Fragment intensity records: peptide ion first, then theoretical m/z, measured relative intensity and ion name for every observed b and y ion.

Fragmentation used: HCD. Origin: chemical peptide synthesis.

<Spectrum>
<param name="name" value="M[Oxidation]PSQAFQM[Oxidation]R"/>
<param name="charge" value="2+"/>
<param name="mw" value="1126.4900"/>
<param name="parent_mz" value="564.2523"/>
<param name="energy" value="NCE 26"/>
<peakList>
<pt mz="175.119" intensity="13" annotation="y1"/>
<pt mz="245.095" intensity="60" annotation="b2"/>
<pt mz="299.144" intensity="1" annotation="y4²⁺"/>
<pt mz="322.154" intensity="22" annotation="y2"/>
<pt mz="332.127" intensity="13" annotation="b3"/>
<pt mz="334.663" intensity="1" annotation="y5²⁺"/>
<pt mz="398.692" intensity="3" annotation="y6²⁺"/>
<pt mz="442.208" intensity="15" annotation="y7²⁺"/>
<pt mz="450.213" intensity="56" annotation="y3"/>
<pt mz="460.186" intensity="16" annotation="b4"/>
<pt mz="490.735" intensity="46" annotation="y8²⁺"/>
<pt mz="531.223" intensity="16" annotation="b5"/>
<pt mz="597.281" intensity="79" annotation="y4"/>
<pt mz="668.318" intensity="100" annotation="y5"/>
<pt mz="678.292" intensity="6" annotation="b6"/>
<pt mz="796.377" intensity="49" annotation="y6"/>
<pt mz="806.350" intensity="3" annotation="b7"/>
<pt mz="883.409" intensity="76" annotation="y7"/>
<pt mz="953.386" intensity="3" annotation="b8"/>
<pt mz="980.462" intensity="26" annotation="y8"/>
</peakList>
</Spectrum>

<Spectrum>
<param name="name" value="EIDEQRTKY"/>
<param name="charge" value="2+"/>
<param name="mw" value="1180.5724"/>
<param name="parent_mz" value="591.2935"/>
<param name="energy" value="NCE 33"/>
<peakList>
<pt mz="182.081" intensity="12" annotation="y1"/>
<pt mz="243.134" intensity="7" annotation="b2"/>
<pt mz="310.176" intensity="7" annotation="y2"/>
<pt mz="348.195" intensity="2" annotation="y5²⁺"/>
<pt mz="358.161" intensity="3" annotation="b3"/>
<pt mz="411.224" intensity="3" annotation="y3"/>
<pt mz="412.717" intensity="7" annotation="y6²⁺"/>
<pt mz="470.230" intensity="15" annotation="y7²⁺"/>
<pt mz="487.203" intensity="2" annotation="b4"/>
<pt mz="500.757" intensity="13" annotation="b8²⁺"/>
<pt mz="526.772" intensity="12" annotation="y8²⁺"/>
<pt mz="567.325" intensity="13" annotation="y4"/>
<pt mz="695.383" intensity="27" annotation="y5"/>
<pt mz="771.363" intensity="3" annotation="b6"/>
<pt mz="824.426" intensity="27" annotation="y6"/>
<pt mz="872.411" intensity="5" annotation="b7"/>
<pt mz="939.453" intensity="100" annotation="y7"/>
<pt mz="1000.506" intensity="7" annotation="b8"/>
<pt mz="1052.537" intensity="3" annotation="y8"/>
</peakList>
</Spectrum>

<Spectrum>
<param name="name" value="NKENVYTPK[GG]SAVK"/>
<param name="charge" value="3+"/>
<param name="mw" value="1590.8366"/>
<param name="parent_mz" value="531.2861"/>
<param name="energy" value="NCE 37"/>
<peakList>
<pt mz="147.113" intensity="19" annotation="y1"/>
<pt mz="243.145" intensity="9" annotation="b2"/>
<pt mz="246.181" intensity="5" annotation="y2"/>
<pt mz="317.218" intensity="3" annotation="y3"/>
<pt mz="372.188" intensity="4" annotation="b3"/>
<pt mz="372.224" intensity="33" annotation="y6²⁺"/>
<pt mz="404.250" intensity="23" annotation="y4"/>
<pt mz="422.748" intensity="3" annotation="y7²⁺"/>
<pt mz="425.209" intensity="3" annotation="b7²⁺"/>
<pt mz="486.231" intensity="18" annotation="b4"/>
<pt mz="585.299" intensity="49" annotation="b5"/>
<pt mz="646.388" intensity="12" annotation="y5"/>
<pt mz="743.441" intensity="100" annotation="y6"/>
<pt mz="748.362" intensity="11" annotation="b6"/>
<pt mz="844.489" intensity="20" annotation="y7"/>
<pt mz="849.410" intensity="5" annotation="b7"/>
<pt mz="1007.552" intensity="4" annotation="y8"/>
</peakList>
</Spectrum>

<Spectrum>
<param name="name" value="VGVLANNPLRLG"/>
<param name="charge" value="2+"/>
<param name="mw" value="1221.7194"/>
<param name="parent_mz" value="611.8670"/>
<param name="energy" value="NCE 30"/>
<peakList>
<pt mz="157.097" intensity="16" annotation="b2"/>
<pt mz="189.123" intensity="6" annotation="y2"/>
<pt mz="256.166" intensity="71" annotation="b3"/>
<pt mz="345.224" intensity="19" annotation="y3"/>
<pt mz="369.250" intensity="10" annotation="b4"/>
<pt mz="392.227" intensity="2" annotation="y7²⁺"/>
<pt mz="427.746" intensity="1" annotation="y8²⁺"/>
<pt mz="440.287" intensity="8" annotation="b5"/>
<pt mz="458.309" intensity="5" annotation="y4"/>
<pt mz="484.288" intensity="7" annotation="y9²⁺"/>
<pt mz="517.809" intensity="11" annotation="b10²⁺"/>
<pt mz="533.822" intensity="1" annotation="y10²⁺"/>
<pt mz="554.330" intensity="4" annotation="b6"/>
<pt mz="555.361" intensity="72" annotation="y5"/>
<pt mz="574.351" intensity="1" annotation="b11²⁺"/>
<pt mz="668.373" intensity="4" annotation="b7"/>
<pt mz="669.404" intensity="33" annotation="y6"/>
<pt mz="783.447" intensity="74" annotation="y7"/>
<pt mz="854.484" intensity="100" annotation="y8"/>
<pt mz="878.509" intensity="2" annotation="b9"/>
<pt mz="967.568" intensity="52" annotation="y9"/>
<pt mz="1034.611" intensity="2" annotation="b10"/>
<pt mz="1066.637" intensity="4" annotation="y10"/>
<pt mz="1123.658" intensity="12" annotation="y11"/>
</peakList>
</Spectrum>

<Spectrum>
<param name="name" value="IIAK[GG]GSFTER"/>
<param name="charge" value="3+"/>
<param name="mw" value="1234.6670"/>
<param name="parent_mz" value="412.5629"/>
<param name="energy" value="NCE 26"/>
<peakList>
<pt mz="175.119" intensity="6" annotation="y1"/>
<pt mz="203.108" intensity="1" annotation="y3²⁺"/>
<pt mz="227.175" intensity="19" annotation="b2"/>
<pt mz="270.679" intensity="2" annotation="b4²⁺"/>
<pt mz="276.642" intensity="2" annotation="y4²⁺"/>
<pt mz="298.213" intensity="2" annotation="b3"/>
<pt mz="304.162" intensity="5" annotation="y2"/>
<pt mz="405.209" intensity="27" annotation="y3"/>
<pt mz="469.738" intensity="30" annotation="y7²⁺"/>
<pt mz="505.257" intensity="73" annotation="y8²⁺"/>
<pt mz="552.278" intensity="21" annotation="y4"/>
<pt mz="561.799" intensity="30" annotation="y9²⁺"/>
<pt mz="597.372" intensity="2" annotation="b5"/>
<pt mz="639.310" intensity="12" annotation="y5"/>
<pt mz="684.404" intensity="2" annotation="b6"/>
<pt mz="696.331" intensity="100" annotation="y6"/>
<pt mz="938.469" intensity="5" annotation="y7"/>
<pt mz="1009.506" intensity="3" annotation="y8"/>
</peakList>
</Spectrum>

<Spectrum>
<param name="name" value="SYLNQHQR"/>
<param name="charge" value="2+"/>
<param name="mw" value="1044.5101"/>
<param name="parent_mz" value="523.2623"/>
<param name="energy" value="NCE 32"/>
<peakList>
<pt mz="175.119" intensity="23" annotation="y1"/>
<pt mz="251.103" intensity="67" annotation="b2"/>
<pt mz="303.178" intensity="21" annotation="y2"/>
<pt mz="341.673" intensity="17" annotation="y5²⁺"/>
<pt mz="398.215" intensity="58" annotation="y6²⁺"/>
<pt mz="440.236" intensity="35" annotation="y3"/>
<pt mz="478.230" intensity="8" annotation="b4"/>
<pt mz="479.746" intensity="16" annotation="y7²⁺"/>
<pt mz="568.295" intensity="34" annotation="y4"/>
<pt mz="682.338" intensity="100" annotation="y5"/>
<pt mz="795.422" intensity="98" annotation="y6"/>
</peakList>
</Spectrum>

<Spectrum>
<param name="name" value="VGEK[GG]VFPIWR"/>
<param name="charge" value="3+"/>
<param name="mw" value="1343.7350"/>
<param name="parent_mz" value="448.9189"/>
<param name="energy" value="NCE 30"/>
<peakList>
<pt mz="157.097" intensity="4" annotation="b2"/>
<pt mz="175.119" intensity="7" annotation="y1"/>
<pt mz="286.140" intensity="2" annotation="b3"/>
<pt mz="286.171" intensity="26" annotation="y4²⁺"/>
<pt mz="359.705" intensity="3" annotation="y5²⁺"/>
<pt mz="361.198" intensity="17" annotation="y2"/>
<pt mz="474.282" intensity="18" annotation="y3"/>
<pt mz="528.278" intensity="12" annotation="b4"/>
<pt mz="571.335" intensity="100" annotation="y4"/>
<pt mz="627.346" intensity="25" annotation="b5"/>
<pt mz="718.404" intensity="9" annotation="y5"/>
<pt mz="774.414" intensity="6" annotation="b6"/>
<pt mz="817.472" intensity="1" annotation="y6"/>
</peakList>
</Spectrum>

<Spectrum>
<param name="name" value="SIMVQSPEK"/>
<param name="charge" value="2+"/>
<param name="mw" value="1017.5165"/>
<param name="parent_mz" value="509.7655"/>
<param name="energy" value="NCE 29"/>
<peakList>
<pt mz="147.113" intensity="14" annotation="y1"/>
<pt mz="201.123" intensity="38" annotation="b2"/>
<pt mz="276.155" intensity="3" annotation="y2"/>
<pt mz="332.164" intensity="8" annotation="b3"/>
<pt mz="373.208" intensity="17" annotation="y3"/>
<pt mz="409.707" intensity="6" annotation="y7²⁺"/>
<pt mz="460.240" intensity="15" annotation="y4"/>
<pt mz="588.299" intensity="19" annotation="y5"/>
<pt mz="687.367" intensity="32" annotation="y6"/>
<pt mz="818.408" intensity="100" annotation="y7"/>
</peakList>
</Spectrum>

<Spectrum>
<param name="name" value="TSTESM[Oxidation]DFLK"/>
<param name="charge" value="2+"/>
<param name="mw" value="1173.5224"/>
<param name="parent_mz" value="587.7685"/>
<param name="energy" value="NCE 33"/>
<peakList>
<pt mz="147.113" intensity="50" annotation="y1"/>
<pt mz="189.087" intensity="57" annotation="b2"/>
<pt mz="260.197" intensity="37" annotation="y2"/>
<pt mz="378.683" intensity="2" annotation="y6²⁺"/>
<pt mz="407.265" intensity="29" annotation="y3"/>
<pt mz="493.729" intensity="9" annotation="y8²⁺"/>
<pt mz="522.292" intensity="18" annotation="y4"/>
<pt mz="669.328" intensity="15" annotation="y5"/>
<pt mz="756.360" intensity="100" annotation="y6"/>
<pt mz="768.272" intensity="3" annotation="b7"/>
<pt mz="885.402" intensity="56" annotation="y7"/>
<pt mz="986.450" intensity="61" annotation="y8"/>
<pt mz="1073.482" intensity="15" annotation="y9"/>
</peakList>
</Spectrum>

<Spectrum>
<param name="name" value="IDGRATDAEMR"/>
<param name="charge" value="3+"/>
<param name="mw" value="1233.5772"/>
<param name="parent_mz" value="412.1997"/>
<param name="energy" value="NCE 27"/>
<peakList>
<pt mz="175.119" intensity="2" annotation="y1"/>
<pt mz="229.118" intensity="2" annotation="b2"/>
<pt mz="306.159" intensity="9" annotation="y2"/>
<pt mz="435.202" intensity="2" annotation="y3"/>
<pt mz="503.740" intensity="33" annotation="y9²⁺"/>
<pt mz="506.239" intensity="6" annotation="y4"/>
<pt mz="561.254" intensity="100" annotation="y10²⁺"/>
<pt mz="621.266" intensity="2" annotation="y5"/>
<pt mz="793.351" intensity="1" annotation="y7"/>
</peakList>
</Spectrum>